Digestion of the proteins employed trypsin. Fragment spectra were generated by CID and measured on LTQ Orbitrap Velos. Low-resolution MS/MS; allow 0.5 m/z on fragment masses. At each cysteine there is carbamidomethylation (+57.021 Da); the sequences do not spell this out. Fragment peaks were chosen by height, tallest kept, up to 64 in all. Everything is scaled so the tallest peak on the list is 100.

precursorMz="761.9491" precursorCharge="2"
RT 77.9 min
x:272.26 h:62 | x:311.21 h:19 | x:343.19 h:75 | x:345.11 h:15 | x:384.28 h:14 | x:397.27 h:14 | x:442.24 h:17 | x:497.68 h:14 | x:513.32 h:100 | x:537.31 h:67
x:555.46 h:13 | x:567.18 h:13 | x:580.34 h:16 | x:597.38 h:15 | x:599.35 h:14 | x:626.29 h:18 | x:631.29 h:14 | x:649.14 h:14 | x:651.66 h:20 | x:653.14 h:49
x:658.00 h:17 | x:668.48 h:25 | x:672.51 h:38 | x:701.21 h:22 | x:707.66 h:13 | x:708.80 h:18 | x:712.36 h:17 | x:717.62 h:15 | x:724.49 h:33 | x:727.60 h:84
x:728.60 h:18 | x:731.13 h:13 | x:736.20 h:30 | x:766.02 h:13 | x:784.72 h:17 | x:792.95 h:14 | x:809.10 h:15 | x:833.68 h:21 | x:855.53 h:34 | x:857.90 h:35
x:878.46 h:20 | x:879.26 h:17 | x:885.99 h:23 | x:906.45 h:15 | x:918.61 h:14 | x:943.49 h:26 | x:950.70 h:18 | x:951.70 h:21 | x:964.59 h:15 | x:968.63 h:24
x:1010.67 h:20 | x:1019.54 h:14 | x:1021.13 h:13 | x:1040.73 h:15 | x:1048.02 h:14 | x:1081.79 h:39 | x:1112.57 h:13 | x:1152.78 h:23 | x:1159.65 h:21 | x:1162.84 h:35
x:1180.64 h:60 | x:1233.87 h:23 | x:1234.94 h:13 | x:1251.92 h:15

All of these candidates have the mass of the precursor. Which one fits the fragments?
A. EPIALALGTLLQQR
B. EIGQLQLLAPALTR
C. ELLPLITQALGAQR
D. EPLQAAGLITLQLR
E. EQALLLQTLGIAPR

The answer is EQALLLQTLGIAPR, option E. The b and y ions that match come to 3 for A, 0 for B, 0 for C, 1 for D and 14 for E.

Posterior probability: 0.99
Labelled peaks:
513.32 y5
727.60 y7
343.19 y3
537.31 b5-H2O
272.26 y2
1180.64 b11
1081.79 y10
1162.84 b11-H2O
855.53 y8
668.48 b6
968.63 y9
1152.78 a11
1233.87 b12-H2O
1010.67 b9
311.21 b3-H2O
728.60 y7 13C
442.24 b4
1251.92 b12
1234.94 b12-H2O 13C
555.46 b5